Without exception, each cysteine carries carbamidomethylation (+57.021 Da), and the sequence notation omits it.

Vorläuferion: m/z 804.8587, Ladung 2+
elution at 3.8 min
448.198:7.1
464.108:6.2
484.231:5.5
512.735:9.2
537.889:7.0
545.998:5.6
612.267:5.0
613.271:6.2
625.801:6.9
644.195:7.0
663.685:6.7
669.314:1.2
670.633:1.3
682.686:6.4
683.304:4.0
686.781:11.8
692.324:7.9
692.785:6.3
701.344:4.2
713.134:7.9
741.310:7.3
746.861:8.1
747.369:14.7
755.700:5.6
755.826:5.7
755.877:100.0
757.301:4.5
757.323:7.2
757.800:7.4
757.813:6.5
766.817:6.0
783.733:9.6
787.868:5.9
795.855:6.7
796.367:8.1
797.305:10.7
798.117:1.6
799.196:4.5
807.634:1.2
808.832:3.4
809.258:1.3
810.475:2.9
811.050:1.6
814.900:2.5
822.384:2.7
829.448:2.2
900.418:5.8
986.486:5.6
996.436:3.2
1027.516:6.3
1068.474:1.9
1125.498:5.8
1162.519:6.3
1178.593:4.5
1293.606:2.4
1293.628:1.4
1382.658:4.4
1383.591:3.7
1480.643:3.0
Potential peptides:
1. KPEEES[+79.9663]PRKDDAK | 99%
Modified residues: phosphorylation on S6; Molecular formula: C63H106N19O28P; Precursor error: -10.2 ppm; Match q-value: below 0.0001; Source protein: Nuclear autoantigenic sperm protein (NASP, P49321); Protein positions: 721-733; Species: Homo sapiens
Explained peaks:
755.877 prec-H3PO4²⁺
796.367 prec-NH3²⁺
448.198 y4
795.855 prec-H2O²⁺
1027.516 y9-H3PO4
613.271 b5
1125.498 y9
484.231 b4
1178.593 b10-H3PO4
1382.658 y12-H3PO4
1383.591 y11
996.436 y8
1480.643 y12
1293.606 b11-H3PO4
829.448 y7

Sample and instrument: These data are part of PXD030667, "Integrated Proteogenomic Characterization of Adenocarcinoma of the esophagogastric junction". Species of origin: Homo sapiens. The peptides result from digestion with trypsin. Run on autoflex.